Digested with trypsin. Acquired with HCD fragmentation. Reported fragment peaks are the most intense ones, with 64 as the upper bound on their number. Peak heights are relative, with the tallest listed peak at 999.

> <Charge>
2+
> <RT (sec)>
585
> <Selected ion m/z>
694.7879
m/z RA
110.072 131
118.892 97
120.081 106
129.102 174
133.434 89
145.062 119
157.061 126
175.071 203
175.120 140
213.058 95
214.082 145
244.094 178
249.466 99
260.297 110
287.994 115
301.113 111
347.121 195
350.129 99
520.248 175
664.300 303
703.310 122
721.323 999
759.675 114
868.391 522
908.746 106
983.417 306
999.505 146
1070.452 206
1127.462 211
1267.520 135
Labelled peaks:
  175.120 y1 +R
  520.248 y6
  664.300 y8 +GS
  721.323 y9 +G
  868.391 y10 +F
  983.417 y11 +D
  1070.452 y12 +S
  1127.462 y13 +G
  175.071 b2 +SS
  703.310 y9-H2O
  157.061 b2-H2O
  244.094 b3-H2O
  301.113 b4-H2O
  145.062 internal-SG
  347.121 internal-SGSD
  120.081 imm F
What it could be:
#1 SSSGSDFGGSSGGGSR [confident, 99%]
Theoretical neutral mass: 1387.5600 Da
Matched intensity: 71%
Neutral mass: 1387.561 Da
Order taken from the database: G9-S10, S11-S15